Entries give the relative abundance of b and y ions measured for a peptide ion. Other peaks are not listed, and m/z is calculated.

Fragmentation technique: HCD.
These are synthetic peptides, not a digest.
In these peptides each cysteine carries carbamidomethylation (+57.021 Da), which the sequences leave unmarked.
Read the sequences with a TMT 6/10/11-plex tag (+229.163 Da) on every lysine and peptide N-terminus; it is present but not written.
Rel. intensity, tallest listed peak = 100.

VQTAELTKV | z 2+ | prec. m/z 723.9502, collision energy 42
329.239	100	b1
457.297	56	b2
475.344	32	y2
558.345	31	b3
576.392	32	y3
629.382	26	b4
665.411	6	b8^2+
689.476	19	y4
758.425	53	b5
818.518	11	y5
871.509	20	b6
889.556	11	y6
972.556	10	b7
990.603	12	y7
1118.662	11	y8

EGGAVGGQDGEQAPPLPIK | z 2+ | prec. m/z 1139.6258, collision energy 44
359.213	31	b1
376.276	71	y1
416.234	16	b2
473.256	48	b3
489.360	12	y2
544.293	89	b4
586.413	100	y3
643.361	51	b5
699.497	8	y4
700.383	29	b6
757.404	19	b7
796.549	12	y5
885.463	14	b8
893.602	20	y6
1000.490	34	b9
1057.511	11	b10
1186.554	21	b11
1314.612	14	b12
1385.649	4	b13

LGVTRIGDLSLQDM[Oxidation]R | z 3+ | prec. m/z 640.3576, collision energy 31
175.119	5	y1
322.154	37	y2
343.254	3	b1
378.750	5	b5^2+
400.276	1	b2
499.344	3	b3
521.316	41	b8^2+
577.858	2	b9^2+
600.392	1	b4
621.374	4	b10^2+
677.916	5	b11^2+
741.946	5	b12^2+
765.356	2	y6
788.909	2	y14^2+
799.459	100	b13^2+
872.977	2	b14^2+
878.440	8	y7
1050.488	1	y9

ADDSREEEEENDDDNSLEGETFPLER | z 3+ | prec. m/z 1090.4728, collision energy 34
175.119	57	y1
301.207	12	b1
304.162	8	y2
387.701	7	b5^2+
416.234	36	b2
417.246	7	y3
452.222	6	b6^2+
514.298	53	y4
516.743	14	b7^2+
531.261	100	b3
581.265	16	b8^2+
618.293	6	b4
645.786	19	b9^2+
661.367	21	y5
710.307	21	b10^2+
762.414	36	y6
767.329	14	b11^2+
774.394	4	b5
824.842	61	b12^2+
882.356	55	b13^2+
891.457	7	y7
903.437	2	b6
939.869	72	b14^2+
948.479	74	y8
996.891	25	b15^2+
1040.407	22	b16^2+
1077.521	48	y9
1096.949	9	b17^2+
1161.470	22	b18^2+
1189.981	6	b19^2+
1190.605	23	y10
1254.502	10	b20^2+
1277.637	23	y11
1290.565	4	b9
1305.026	4	b21^2+
1370.079	34	y23^2+
1378.560	4	b22^2+
1391.680	51	y12
1419.607	7	b10
1506.707	28	y13
1533.650	3	b11
1548.150	9	b25^2+
1621.734	20	y14
1648.677	3	b12
1736.761	4	y15
1763.704	2	b13
1850.804	4	y16
1878.731	2	b14
1979.846	2	y17